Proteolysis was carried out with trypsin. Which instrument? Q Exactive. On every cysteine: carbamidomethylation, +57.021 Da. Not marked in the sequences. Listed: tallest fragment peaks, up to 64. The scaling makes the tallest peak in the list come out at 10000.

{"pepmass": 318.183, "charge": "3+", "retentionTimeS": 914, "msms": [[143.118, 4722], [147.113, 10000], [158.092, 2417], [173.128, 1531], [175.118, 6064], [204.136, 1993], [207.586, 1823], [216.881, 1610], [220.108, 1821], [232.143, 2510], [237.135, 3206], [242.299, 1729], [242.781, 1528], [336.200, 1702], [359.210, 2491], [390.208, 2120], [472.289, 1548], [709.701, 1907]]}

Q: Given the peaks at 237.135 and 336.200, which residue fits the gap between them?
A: A gap of 99.065 fits valine (V), residue mass 99.068.

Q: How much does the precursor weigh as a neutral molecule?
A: 951.527 Da, where the mass equals 3 times (m/z − 1.00728).

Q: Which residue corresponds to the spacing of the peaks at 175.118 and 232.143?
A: That is a gap of 57.025, so it matches glycine (G) (residue mass 57.021).

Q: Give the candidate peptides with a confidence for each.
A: VHVLNASGR [very strong, 99%]

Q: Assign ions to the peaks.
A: 158.092 (y1-NH3), 175.118 (y1), 232.143 (y2), 237.135 (b2), 336.200 (b3), 390.208 (y4)

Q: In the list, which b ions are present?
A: b2 and b3.

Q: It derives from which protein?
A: Cell envelope integrity protein Cei (cei, I6Y1I5), residues 93 to 101.

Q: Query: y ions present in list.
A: y1, y2 and y4.